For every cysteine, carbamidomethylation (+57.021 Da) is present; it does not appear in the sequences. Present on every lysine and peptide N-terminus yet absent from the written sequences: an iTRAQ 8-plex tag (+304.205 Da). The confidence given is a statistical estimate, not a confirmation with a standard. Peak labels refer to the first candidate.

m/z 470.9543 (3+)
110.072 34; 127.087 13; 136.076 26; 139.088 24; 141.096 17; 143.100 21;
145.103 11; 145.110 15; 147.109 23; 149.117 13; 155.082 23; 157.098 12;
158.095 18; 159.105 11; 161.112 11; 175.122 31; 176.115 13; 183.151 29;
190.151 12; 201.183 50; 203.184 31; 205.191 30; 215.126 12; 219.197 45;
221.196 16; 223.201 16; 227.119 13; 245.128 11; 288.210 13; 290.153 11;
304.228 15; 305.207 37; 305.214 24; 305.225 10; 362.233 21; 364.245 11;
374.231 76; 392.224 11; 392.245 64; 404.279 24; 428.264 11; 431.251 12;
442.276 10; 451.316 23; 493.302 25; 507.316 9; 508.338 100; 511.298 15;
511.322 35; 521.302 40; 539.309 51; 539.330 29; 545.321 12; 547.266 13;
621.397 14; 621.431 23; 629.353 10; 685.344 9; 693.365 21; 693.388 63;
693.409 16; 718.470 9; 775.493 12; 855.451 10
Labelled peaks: {"cleaved tag": 305.214, "a(1)": 364.245, "b(1)": 392.245, "y(6)-NH3^2": 428.264, "y(1)": 451.316, "y(2)": 508.338, "a(2)": 511.322, "b(2)-H2O": 521.302, "b(2)": 539.309, "y(3)": 621.431, "b(4)": 693.388, "y(4)": 718.470, "y(5)": 775.493}
Top hit: SFPGPLGK
Assignment confidence: 99%
Mods: only the fixed ones; Calculated mass: 1409.8492 Da; Precursor mass error: -5.8 ppm; Bonds covered: 7 of 7; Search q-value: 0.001; Protein's organism: Felis catus; Order taken from the database: none

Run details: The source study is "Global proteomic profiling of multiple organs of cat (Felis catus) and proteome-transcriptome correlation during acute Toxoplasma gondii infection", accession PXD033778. Biological source: Felis catus. Sample details: time: 7 days post-infection. Protease: trypsin. Data were collected on TripleTOF 5600.